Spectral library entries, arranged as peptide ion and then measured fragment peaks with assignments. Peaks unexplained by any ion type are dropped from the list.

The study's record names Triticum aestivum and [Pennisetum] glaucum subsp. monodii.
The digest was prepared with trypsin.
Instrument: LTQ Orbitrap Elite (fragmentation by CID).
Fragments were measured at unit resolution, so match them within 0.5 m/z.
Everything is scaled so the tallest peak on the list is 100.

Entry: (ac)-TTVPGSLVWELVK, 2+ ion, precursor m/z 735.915
[316.38, 2] a3+
[326.11, 11] b3-H2O+
[344.35, 9] b3+
[488.24, 6] y4+
[564.39, 41] y10++
[674.60, 6] y5+
[680.54, 8] b7-H2O+
[773.68, 5] y6+
[797.59, 7] b8+
[983.64, 3] b9+
[1127.73, 100] y10+
[1128.61, 31] y10+ isotope
[1225.66, 7] b11+
[1226.52, 4] b11+ isotope
[1324.72, 8] b12+
How sure: almost certain, 99%